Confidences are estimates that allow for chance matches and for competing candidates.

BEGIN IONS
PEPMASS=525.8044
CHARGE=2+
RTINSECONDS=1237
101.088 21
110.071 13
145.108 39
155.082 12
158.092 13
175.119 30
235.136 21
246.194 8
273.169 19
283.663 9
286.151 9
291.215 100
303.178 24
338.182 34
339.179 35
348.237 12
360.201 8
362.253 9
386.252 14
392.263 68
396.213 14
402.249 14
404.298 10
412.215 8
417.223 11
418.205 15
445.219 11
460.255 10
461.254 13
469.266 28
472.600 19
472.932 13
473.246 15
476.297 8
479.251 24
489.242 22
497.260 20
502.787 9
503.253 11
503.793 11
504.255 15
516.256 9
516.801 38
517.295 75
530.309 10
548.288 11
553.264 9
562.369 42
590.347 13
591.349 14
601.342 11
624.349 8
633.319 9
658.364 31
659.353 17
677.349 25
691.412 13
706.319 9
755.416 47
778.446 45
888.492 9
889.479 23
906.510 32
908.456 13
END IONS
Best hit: (itraq4)-QSEGLTK(itraq4)
Assignment confidence: 99%
Elemental formula: C39[13C]6H79N11[15N]2O15 | Monoisotopic mass: 1049.5961 Da | Explained intensity: 37% | Bond coverage: 5 of 6 | Protein: B-cell receptor-associated protein 31 (BCAP31, P51572) | Protein positions: 215-221 | Taxon: Homo sapiens | Neutral mass: 1049.594 Da
Annotated peaks: [(291.215, "y(1)"), (392.263, "y(2)"), (562.369, "y(4)"), (691.412, "y(5)"), (778.446, "y(6)"), (273.169, "b(1)"), (360.201, "b(2)"), (489.242, "b(3)"), (659.353, "b(5)"), (516.801, "prec-H2O^2"), (517.295, "prec-NH3^2"), (145.108, "tag ion")]

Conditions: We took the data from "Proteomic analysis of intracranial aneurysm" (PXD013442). Sample origin: Homo sapiens. Experimental condition: material: brain vessel tissue; groups in itraq mix: control and three intracranial aneurysm subgroups (pooled). Protein digestion was performed with trypsin. Tandem mass spectra were obtained on LTQ Orbitrap by means of HCD fragmentation.